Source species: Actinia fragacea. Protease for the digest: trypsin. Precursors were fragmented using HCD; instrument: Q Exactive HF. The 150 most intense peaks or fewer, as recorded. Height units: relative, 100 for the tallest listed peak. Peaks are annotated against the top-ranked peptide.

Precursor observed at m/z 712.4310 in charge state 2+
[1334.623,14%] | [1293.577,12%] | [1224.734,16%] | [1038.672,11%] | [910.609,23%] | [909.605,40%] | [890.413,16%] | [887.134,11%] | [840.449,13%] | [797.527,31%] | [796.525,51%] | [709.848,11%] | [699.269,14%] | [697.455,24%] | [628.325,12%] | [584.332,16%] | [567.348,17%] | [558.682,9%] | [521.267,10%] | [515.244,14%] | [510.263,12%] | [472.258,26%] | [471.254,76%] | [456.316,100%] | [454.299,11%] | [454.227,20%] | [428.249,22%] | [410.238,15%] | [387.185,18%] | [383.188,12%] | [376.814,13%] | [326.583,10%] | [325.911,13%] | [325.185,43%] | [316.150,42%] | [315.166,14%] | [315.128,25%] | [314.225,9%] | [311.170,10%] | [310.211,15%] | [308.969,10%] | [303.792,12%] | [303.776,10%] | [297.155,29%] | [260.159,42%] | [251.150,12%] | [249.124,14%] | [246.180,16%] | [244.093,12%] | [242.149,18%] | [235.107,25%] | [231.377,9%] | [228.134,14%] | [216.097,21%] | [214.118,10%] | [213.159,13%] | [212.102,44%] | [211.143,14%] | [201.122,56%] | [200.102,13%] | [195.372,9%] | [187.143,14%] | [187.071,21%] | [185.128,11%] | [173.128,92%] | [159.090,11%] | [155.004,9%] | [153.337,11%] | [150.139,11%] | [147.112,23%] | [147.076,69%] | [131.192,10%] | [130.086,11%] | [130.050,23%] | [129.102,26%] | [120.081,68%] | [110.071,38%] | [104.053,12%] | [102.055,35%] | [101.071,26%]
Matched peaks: 147.112 (y1 +K) | 246.180 (y2 +V) | 456.316 (y4 +PL) | 697.455 (y6 +LQ) | 796.525 (y7 +V) | 909.605 (y8 +I) | 201.122 (b2 +SL) | 316.150 (b3 +D) | 387.185 (b4 +A) | 515.244 (b5 +Q) | 628.325 (b6 +I) | 129.102 (y1-18) | 130.086 (y1-17) | 567.348 (y5-17) | 173.128 (a2) | 310.211 (int PLV) | 315.128 (int DAQ) | 454.299 (int QIVL) | 101.071 (Imm-Q) | 797.527 (y7 13C) | 910.609 (y8 13C)
Interpretation: SLDAQIVLQPLVK
Confidence: 99%
PTMs: none | Formula: C65H114N16O19 | Cleavages seen: 9 of 12 | Cleavage: one end was not made by the enzyme